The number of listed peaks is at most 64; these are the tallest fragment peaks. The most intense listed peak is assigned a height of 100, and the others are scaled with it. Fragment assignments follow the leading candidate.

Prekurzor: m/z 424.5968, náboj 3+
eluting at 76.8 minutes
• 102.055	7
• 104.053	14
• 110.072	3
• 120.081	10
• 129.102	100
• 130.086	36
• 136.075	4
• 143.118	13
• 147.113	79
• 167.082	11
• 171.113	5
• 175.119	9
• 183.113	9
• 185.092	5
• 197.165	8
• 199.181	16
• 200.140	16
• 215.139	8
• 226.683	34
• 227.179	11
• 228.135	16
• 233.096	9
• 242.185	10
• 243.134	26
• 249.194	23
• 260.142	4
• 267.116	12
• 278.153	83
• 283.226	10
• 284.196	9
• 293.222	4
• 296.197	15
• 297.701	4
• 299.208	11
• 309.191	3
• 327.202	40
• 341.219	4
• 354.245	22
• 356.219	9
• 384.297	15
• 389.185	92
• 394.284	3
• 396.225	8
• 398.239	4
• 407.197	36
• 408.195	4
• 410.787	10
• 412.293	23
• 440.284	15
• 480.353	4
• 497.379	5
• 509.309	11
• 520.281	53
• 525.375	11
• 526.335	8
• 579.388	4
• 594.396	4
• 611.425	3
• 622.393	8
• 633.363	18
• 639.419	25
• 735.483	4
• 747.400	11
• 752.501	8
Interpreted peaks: 102.06 [immonium E], 104.05 [immonium M], 129.10 [y1-H2O], 130.09 [y1-NH3], 143.12 [int. GL-CO], 147.11 [y1], 171.11 [int. GL], 200.14 [int. IN-CO], 215.14 [int. IE-CO], 228.14 [int. IN], 242.19 [b2], 243.13 [int. IE], 260.14 [y2-H2O], 278.15 [y2], 284.20 [int. GLI], 299.21 [b3], 341.22 [int. LIN], 356.22 [int. LIE], 384.30 [a4], 389.19 [y3-H2O], 394.28 [b4-H2O], 398.24 [int. GLIN], 407.20 [y3], 412.29 [b4], 497.38 [a5], 520.28 [y4], 525.38 [b5], 611.43 [a6], 622.39 [b6-NH3], 633.36 [y5], 639.42 [b6], 735.48 [b7-NH3], 747.40 [y6], 752.50 [b7]
Interpretation: LKGLINLIEMK (prob. 99%)
Chemical formula: C58H106N14O15S
Calculated mass: 1270.7683 Da
Precursor mass error: +0.2 ppm
Share of listed intensity explained: 70%
Bonds covered: 9 of 10
Species: Myxococcus xanthus
Neutral mass: 1270.769 Da
Residues whose order the peaks leave open: L1-K2

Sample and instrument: Organism: Myxococcus xanthus DK 1622. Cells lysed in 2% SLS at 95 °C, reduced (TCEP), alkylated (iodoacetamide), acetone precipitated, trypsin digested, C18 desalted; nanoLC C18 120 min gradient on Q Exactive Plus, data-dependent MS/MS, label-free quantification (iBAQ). Recorded for this sample: strain: DK1622 derivative. Proteins were digested with trypsin.